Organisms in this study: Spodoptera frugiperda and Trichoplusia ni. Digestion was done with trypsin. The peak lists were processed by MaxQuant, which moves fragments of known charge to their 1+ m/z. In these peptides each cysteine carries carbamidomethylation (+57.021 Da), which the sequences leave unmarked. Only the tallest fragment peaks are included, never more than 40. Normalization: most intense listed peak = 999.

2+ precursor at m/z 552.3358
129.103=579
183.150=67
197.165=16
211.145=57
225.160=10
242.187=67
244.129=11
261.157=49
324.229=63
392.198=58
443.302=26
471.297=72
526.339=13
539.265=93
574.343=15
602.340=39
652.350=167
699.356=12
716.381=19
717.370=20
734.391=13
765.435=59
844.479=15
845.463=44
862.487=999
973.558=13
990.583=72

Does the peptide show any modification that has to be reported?
No, none to report.

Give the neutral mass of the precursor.
Take the m/z, subtract 1.00728, multiply what remains by 2, and you get 1102.657 Da.

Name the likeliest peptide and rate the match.
IKPILFMNK
Probability: 0.99
Other candidates: none

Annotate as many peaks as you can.
129.103 is y1-H2O; 183.150 is int(PI-CO); 211.145 is int(PI); 225.160 is b2-NH3; 242.187 is b2; 244.129 is y2-NH3; 261.157 is y2; 324.229 is int(PIL); 392.198 is y3; 471.297 is int(PILF); 539.265 is y4; 602.340 is int(PILFM); 652.350 is y5; 716.381 is int(PILFMN); 765.435 is y6; 845.463 is y7-NH3; 862.487 is y7; 973.558 is y8-NH3; 990.583 is y8